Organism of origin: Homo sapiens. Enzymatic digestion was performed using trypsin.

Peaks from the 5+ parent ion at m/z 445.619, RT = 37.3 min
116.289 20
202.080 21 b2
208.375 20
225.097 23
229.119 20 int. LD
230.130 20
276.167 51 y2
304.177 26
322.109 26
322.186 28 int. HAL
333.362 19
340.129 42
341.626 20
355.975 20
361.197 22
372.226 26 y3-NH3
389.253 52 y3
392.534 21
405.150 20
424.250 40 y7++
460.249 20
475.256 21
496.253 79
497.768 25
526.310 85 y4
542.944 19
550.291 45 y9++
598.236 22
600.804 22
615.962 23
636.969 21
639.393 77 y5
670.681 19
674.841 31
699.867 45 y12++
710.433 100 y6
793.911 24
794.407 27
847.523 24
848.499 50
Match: [Carbamidomethyl]-SGVSDHWALDDHHALHLTR
Confidence in the match: more likely than not, 70%
Neutral mass: 2223.059 Da